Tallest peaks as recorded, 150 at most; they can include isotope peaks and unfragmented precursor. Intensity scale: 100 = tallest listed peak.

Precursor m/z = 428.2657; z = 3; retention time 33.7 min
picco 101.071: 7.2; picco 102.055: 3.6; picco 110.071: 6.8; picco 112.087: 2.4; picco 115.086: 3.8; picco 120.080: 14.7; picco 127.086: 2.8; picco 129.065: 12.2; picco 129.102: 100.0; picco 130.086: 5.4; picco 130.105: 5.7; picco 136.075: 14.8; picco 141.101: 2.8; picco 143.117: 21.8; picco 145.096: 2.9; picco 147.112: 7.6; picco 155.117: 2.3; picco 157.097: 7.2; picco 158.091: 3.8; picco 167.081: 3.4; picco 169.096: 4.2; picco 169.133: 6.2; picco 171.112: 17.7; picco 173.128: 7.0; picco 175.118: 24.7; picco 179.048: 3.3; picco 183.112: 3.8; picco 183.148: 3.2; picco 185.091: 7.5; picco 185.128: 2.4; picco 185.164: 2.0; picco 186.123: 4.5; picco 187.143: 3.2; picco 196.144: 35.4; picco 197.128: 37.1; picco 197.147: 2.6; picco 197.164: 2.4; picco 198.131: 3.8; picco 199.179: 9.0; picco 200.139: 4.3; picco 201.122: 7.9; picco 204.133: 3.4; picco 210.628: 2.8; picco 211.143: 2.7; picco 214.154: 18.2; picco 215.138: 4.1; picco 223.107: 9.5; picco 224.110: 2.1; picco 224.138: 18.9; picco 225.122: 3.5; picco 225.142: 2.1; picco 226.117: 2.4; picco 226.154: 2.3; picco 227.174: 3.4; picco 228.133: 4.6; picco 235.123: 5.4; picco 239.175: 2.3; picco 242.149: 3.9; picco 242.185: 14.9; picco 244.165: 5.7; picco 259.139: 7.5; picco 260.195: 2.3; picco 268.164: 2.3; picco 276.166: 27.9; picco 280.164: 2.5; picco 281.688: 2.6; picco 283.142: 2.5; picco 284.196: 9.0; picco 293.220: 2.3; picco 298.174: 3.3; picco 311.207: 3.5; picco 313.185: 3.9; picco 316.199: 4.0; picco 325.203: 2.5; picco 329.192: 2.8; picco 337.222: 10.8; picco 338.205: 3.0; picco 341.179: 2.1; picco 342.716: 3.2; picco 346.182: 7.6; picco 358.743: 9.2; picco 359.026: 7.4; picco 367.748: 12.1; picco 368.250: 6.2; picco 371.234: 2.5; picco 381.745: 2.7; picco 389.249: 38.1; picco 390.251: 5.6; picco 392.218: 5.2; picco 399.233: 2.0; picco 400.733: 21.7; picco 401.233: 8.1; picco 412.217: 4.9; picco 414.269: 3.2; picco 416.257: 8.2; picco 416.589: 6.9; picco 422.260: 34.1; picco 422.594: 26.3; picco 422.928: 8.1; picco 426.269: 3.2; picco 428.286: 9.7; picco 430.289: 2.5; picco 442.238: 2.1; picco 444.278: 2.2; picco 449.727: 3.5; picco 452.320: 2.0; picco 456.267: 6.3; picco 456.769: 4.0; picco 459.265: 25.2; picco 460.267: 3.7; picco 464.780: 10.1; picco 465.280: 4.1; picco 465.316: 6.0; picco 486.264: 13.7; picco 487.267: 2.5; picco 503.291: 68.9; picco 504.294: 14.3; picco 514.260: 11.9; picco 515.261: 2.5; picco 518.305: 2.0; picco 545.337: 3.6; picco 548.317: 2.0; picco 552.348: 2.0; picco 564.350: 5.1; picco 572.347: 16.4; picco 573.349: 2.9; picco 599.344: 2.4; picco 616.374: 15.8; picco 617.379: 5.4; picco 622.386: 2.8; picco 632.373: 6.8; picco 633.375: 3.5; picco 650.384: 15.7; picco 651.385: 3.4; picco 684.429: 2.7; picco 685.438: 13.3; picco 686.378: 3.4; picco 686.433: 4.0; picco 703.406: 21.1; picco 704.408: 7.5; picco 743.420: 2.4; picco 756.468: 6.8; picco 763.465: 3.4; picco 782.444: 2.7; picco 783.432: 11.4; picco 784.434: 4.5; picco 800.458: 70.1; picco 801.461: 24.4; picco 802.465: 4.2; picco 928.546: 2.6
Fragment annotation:
y1	175.118
y2	276.166
y3	389.249
y4	503.291
y5	616.374
y6	703.406
y7	800.458
y7(2+)	400.733
y8	928.546
y8(2+)	464.780
b2	242.149
y1-17	158.091
y2-17	259.139
y3-18(2+)	186.123
y4-17	486.264
y5-17	599.344
y6-17	686.378
y7-18	782.444
y7-17	783.432
y7-17(2+)	392.218
y8-17(2+)	456.267
b2-18	224.138
b2-17	225.122
b3-18	337.222
b3-17	338.205
b4-18	465.316
b5-18(2+)	281.688
b6-17	650.384
b6-18(2+)	325.203
b7-17	763.465
b7-18(2+)	381.745
a1	101.071
a2	214.154
prec-18(3+)	422.260
PS-28 internal	157.097
PS-18 internal	167.081
SL-28 internal	173.128
SL-18 internal	183.112
PS internal	185.091
LT-28 internal	187.143
LT-18 internal	197.128
IL-28 internal	199.179
LN-28 internal	200.139
SL internal	201.122
LT internal	215.138
KP internal	226.154
IL internal	227.174
LN internal	228.133
LK internal	242.185
PSL-18 internal	280.164
PSL internal	298.174
KPS internal	313.185
PSLN internal	412.217
LKPS internal	426.269
ILKP internal	452.320
Imm-R-17	112.087
LT-18 internal M+1	198.131
b2-18 M+1	225.142
y3 M+1	390.251
y7(2+) M+1	401.233
prec-18(3+) M+1	422.594
prec-18(3+) M+2	422.928
y8-17(2+) M+1	456.769
y8(2+) M+1	465.280
y4-17 M+1	487.267
y4 M+1	504.294
y5 M+1	617.379
b6-17 M+1	651.385
y6 M+1	704.408
y7-17 M+1	784.434
y7 M+1	801.461
y7 M+2	802.465
Proposed sequence: QILKPSLNLTR [99%]
Monoisotopic mass: 1281.7769 Da | Bond coverage: 9 of 10 | Protein match: Guanylate cyclase (LOC116296150, A0A6P8HXB2) | Protein positions: 557-567 | Measured neutral mass: 1281.775 Da | Order not fixed by the main ion series: Q1-I2

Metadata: This one is from Actinia fragacea. Sample conditions: extract: SDT buffer protein extract, trypsin digest. For digestion, trypsin was used. Spectra were acquired by HCD fragmentation; the instrument was Q Exactive HF.